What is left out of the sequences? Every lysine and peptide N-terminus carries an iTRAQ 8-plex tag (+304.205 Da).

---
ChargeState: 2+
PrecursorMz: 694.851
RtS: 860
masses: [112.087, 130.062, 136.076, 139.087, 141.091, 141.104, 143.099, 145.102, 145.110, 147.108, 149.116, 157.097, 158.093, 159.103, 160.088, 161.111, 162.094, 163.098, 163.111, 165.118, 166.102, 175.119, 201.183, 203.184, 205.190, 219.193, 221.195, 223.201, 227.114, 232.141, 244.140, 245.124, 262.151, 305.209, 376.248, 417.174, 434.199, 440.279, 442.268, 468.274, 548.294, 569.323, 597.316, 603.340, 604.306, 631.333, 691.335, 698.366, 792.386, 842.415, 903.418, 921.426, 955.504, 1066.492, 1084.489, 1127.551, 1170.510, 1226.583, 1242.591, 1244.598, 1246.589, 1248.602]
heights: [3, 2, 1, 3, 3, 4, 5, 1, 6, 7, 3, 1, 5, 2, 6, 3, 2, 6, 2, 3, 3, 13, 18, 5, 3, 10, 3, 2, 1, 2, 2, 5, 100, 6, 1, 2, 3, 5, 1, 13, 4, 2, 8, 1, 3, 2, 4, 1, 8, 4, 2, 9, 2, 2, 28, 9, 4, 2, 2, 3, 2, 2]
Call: YETSGIGDSR (99%)
Modifications: only the fixed ones
Formula: C51[13C]7H93N16[15N]O22
Calculated mass: 1387.6886 Da
Share of listed intensity explained: 55%
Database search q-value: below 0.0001
Precursor neutral mass: 1387.687 Da
Matched peaks:
imm(R-NH3)	112.09
imm(Y)	136.08
y1-NH3	158.09
y1	175.12
y2-H2O	244.14
y2-NH3	245.12
y2	262.15
y4-NH3	417.17
y4	434.20
a1	440.28
b1	468.27
a2	569.32
b2	597.32
y6	604.31
y7	691.34
b3	698.37
y8	792.39
b5	842.42
y9-H2O	903.42
y9	921.43
b6	955.50
b8	1127.55

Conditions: Organism: Acanthochromis polyacanthus. Sample details: material: whole brain; time: juvenile, 5 weeks old; extract: protein, tryptic peptides, SCX fractionated; mixed channels: control and elevated CO2 (short-term, long-term, inter-generational) for sensitive and tolerant parental phenotypes. Protein digestion was performed with trypsin. Spectra from Q Exactive HF.